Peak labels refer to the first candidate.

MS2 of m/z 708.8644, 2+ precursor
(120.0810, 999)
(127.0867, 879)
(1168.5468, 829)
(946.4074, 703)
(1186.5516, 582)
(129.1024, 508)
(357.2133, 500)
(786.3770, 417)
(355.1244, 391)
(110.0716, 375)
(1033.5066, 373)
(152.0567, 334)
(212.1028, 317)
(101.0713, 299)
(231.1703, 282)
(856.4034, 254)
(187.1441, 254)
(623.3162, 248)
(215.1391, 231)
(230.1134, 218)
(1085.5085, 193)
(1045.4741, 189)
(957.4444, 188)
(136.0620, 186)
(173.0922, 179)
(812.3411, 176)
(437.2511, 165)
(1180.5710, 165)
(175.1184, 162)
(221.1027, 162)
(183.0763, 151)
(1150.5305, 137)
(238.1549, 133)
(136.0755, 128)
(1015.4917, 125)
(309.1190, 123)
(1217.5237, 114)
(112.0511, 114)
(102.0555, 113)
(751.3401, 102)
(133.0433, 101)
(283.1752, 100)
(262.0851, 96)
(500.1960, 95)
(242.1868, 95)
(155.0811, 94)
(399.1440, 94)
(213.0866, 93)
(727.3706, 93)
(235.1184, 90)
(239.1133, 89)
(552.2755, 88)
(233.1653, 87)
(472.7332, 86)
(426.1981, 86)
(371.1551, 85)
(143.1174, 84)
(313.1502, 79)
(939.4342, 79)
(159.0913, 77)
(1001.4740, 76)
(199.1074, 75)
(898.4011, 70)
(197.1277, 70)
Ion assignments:
ion	m/z
y2 +LV	231.17
b2 +KL	242.19
b3 +D	357.21
b7	727.37
b8 +E	856.40
b9 +T	957.44
b10 +Q	1085.51
b11 +T	1186.55
b9-H2O	939.43
b11-H2O	1168.55
int. PGSE	371.16
int. PGSEE	500.20
Q immonium	101.07
E immonium	102.06
Best candidate: KLDPGSEETQTLV
Confidence: high, 99%
Molecular formula: C60H101N15O24 | Calculated monoisotopic mass: 1415.7144 Da | Precursor error: -0.1 ppm | From protein: Elongation factor 1-gamma (Eef1g, Q9D8N0) | Protein positions: 401-413 | Protein's organism: Mus musculus | Specificity: one end was not made by the enzyme | Order not fixed by the main ion series: K1-L2, P4-E7, L12-V13

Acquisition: The sample originates from Mus musculus. Sample details: strain: NOD; material: pancreatic islets. For digestion, trypsin was used. Spectra were acquired on timsTOF. Note that fragments of known charge are reported as if singly charged.